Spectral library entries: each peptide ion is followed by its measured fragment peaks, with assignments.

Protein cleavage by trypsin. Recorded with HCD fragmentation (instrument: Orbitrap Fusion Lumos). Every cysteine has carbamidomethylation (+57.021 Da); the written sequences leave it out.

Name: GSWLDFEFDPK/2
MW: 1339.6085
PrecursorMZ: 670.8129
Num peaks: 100
110.072 87
120.081 230 imm F
129.103 155 y1-H2O
130.066 65
130.087 39 y1-NH3
132.081 33
136.076 105
143.118 33
144.077 48
145.061 34 b2
147.113 125 y1
159.092 990 imm W
169.134 53
170.060 41
175.119 63
178.297 35
181.097 35
183.113 36
183.150 33
184.072 31
185.165 27
187.087 98
189.100 33
197.129 59
199.181 30
200.141 41
201.124 51 int LD-CO
211.144 26
214.120 60
215.140 51
226.155 103 y2-H2O
228.135 30
229.118 40 int LD
230.076 48
233.165 28
235.107 32 int DF-CO
242.150 32
243.132 32
244.093 27
244.166 999 y2
246.123 38 int SW-CO
255.149 53
260.197 31
263.103 45 int DF
272.126 54
272.177 140 int WL-CO
274.120 41 int SW
277.119 47 int FE
283.144 29
295.118 53
300.171 49 int WL
303.145 28 a3
312.193 27
313.130 524 b3-H2O
317.219 27
327.204 31
331.140 194 b3
341.221 38
358.171 26
359.195 84 y3
392.145 93 int DFE
398.122 37
415.200 34 int WLD
416.229 29 a4
432.247 49
444.225 29 b4
446.170 27
483.224 29
505.232 30 int LDFE
506.262 111 y4
539.211 57 int DFEF
541.242 31 b5-H2O
583.301 42
590.265 32
590.771 36
635.304 86 y5
654.237 47
656.353 26
662.333 26
673.411 37
701.428 52
702.424 94
703.417 29
767.318 84
768.333 26
772.480 40
782.374 264 y6
803.423 28
848.493 48
849.500 86
897.401 725 y7
901.515 68
956.472 56
996.565 64
997.548 29
1010.486 470 y8
1014.594 62
1069.547 44
1110.600 27
1196.570 43 y9
Confidence in the match: confident

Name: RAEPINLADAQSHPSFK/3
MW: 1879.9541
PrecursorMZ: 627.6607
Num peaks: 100
110.072 182 imm H
120.081 76 imm F
129.103 183 y1-H2O
130.087 70 y1-NH3
136.076 69
147.113 91 y1
155.081 24
159.076 35 int AD-CO
159.092 26
175.119 119
178.301 45
183.149 25
187.071 24 int AD
187.144 40
199.072 29
200.139 58 int IN-CO
215.139 32
217.082 25
225.099 28 int SH
228.135 41 int IN
244.166 29
255.146 24
270.169 98
283.143 33
284.166 58 b5++
285.120 26
294.182 58 y2
300.156 33 int LAD
325.190 36 int PIN
341.188 119 b6++
357.189 230 b3
359.204 88
381.215 40 y3
397.731 87 b7++
412.244 44
451.233 45 y8++
454.242 208 b4
460.255 33 y4-H2O
469.757 32
470.253 33
472.288 27
478.268 367 y4
508.743 35 y9++
511.227 38
520.711 39
521.206 43
539.227 41
539.333 67 a5
540.245 29
544.264 36 y10++
567.327 347 b5
568.240 25
573.341 113
582.259 32
592.244 31
597.319 41 y5-H2O
609.326 32
610.252 41
615.327 66 y5
618.325 132
621.989 30 parent-NH3+++
640.345 33
653.378 49 a6
657.373 33
664.335 31
681.370 999 b6
686.423 97
693.350 28 b13-H2O++
702.359 200 y6
737.357 24
766.459 97 a7
794.460 178 b7
803.411 25
812.406 28 y7-H2O
813.391 72 y7-NH3
823.482 36
830.419 97 y7
842.449 29
853.934 24 y16-H2O++
857.488 48
859.437 26
865.497 54 b8
877.440 29
901.455 171 y8
938.507 46
963.490 28 b9-NH3
980.518 166 b9
998.471 35 y9-H2O
999.466 48
1013.499 28
1016.484 383 y9
1051.547 61 b10
1069.510 30 y10-H2O
1070.516 31 y10-H2O M+1
1087.520 248 y10
1179.609 26 b11
1200.620 39
1248.640 28 b12-H2O
1266.649 52 b12
1314.652 31 y12
Confidence in the match: confident